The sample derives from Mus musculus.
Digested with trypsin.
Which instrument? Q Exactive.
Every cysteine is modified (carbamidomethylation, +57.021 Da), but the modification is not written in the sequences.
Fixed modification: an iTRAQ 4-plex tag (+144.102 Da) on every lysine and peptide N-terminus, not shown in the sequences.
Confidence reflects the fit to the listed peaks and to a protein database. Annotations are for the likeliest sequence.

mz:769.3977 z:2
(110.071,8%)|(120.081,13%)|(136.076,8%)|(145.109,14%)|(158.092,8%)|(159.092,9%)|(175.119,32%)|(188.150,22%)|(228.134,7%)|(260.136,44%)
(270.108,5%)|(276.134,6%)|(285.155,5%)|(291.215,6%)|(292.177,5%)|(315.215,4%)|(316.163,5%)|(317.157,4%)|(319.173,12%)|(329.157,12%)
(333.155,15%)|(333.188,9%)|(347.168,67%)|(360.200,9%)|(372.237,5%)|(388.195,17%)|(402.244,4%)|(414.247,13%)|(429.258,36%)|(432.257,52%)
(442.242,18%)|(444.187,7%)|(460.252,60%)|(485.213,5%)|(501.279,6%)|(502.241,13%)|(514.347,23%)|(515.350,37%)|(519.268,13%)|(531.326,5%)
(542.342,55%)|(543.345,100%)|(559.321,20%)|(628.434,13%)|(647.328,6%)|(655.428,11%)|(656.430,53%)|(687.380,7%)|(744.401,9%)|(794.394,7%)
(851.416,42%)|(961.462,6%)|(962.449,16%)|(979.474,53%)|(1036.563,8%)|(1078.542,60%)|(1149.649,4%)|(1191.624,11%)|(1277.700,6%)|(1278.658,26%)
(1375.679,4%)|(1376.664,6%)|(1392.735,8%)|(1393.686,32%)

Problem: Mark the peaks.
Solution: 175.119 y1 +R, 333.188 y3 +GT, 519.268 y4 +W, 647.328 y5 +Q, 794.394 y6 +F, 851.416 y7 +G, 979.474 y8 +Q, 1078.542 y9 +V, 1191.624 y10 +I, 1278.658 y11 +S, 260.136 b1 +D, 347.168 b2 +S, 460.252 b3 +I, 559.321 b4 +V, 687.380 b5 +Q, 744.401 b6 +G, 158.092 y1-NH3, 316.163 y3-NH3, 502.241 y4-NH3, 961.462 y8-H2O, 962.449 y8-NH3, 329.157 b2-H2O, 442.242 b3-H2O, 319.173 a2, 432.257 a3, 531.326 a4, 228.134 int(VQ), 276.134 int(FQ), 285.155 int(VQG), 333.155 int(QGF), 120.081 F immonium, 159.092 W immonium, 145.109 intact tag

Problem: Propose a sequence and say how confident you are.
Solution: DSIVQGFQWGTR
Match probability: 99%

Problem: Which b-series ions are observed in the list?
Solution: b1, b2, b3, b4, b5 and b6.

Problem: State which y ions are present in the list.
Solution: y1, y3, y4, y5, y6, y7, y8, y9, y10 and y11.

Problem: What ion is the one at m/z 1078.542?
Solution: m/z 1078.542 is labelled y9, which refers to the last 9 residues (VQGFQWGTR), charge 1+.